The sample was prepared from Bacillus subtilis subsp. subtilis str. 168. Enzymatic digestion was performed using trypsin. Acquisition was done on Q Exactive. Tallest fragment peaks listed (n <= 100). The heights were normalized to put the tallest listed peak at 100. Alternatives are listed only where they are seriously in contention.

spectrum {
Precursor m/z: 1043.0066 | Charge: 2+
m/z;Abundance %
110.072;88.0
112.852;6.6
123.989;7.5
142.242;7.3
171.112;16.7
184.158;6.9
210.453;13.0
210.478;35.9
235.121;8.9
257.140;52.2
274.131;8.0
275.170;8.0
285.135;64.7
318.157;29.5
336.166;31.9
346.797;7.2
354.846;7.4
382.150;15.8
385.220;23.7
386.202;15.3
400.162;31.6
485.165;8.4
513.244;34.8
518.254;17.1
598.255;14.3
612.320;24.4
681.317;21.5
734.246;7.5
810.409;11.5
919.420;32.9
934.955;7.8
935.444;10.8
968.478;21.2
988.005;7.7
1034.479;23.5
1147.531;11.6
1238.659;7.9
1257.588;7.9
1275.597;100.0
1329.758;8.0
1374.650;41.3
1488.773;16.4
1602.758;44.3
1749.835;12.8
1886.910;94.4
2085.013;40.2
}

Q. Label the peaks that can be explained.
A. 275.17 (y2 +QK) | 518.25 (y4 +DQ) | 681.32 (y5 +Y) | 919.42 (y7 +HT) | 1147.53 (y9 +ID) | 1275.60 (y11 +GA) | 1374.65 (y12 +V) | 1602.76 (y14 +DL) | 1749.84 (y15 +F) | 1886.91 (y16 +H) | 336.17 (b3 +TPH) | 598.26 (b5 +FD) | 810.41 (b7 +LV) | 385.22 (y3-H2O) | 386.20 (y3-NH3) | 1257.59 (y11-H2O) | 934.96 (y16-H2O²⁺) | 935.44 (y16-NH3²⁺) | 318.16 (b3-H2O) | 171.11 (a2) | 1034.48 (p-NH3²⁺) | 257.14 (int(HF-CO)) | 285.14 (int(HF)) | 400.16 (int(HFD)) | 513.24 (int(HFDL)) | 110.07 (immonium H)

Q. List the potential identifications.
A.
1. TPHFDLVGAIDHTYDQQK [99%]

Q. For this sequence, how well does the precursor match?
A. The calculated value is m/z 1043.0054, and the resulting error is +1.1 ppm.

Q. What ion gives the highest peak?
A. m/z 1275.597 = y11; the last 11 residues (GAIDHTYDQQK), charge 1+.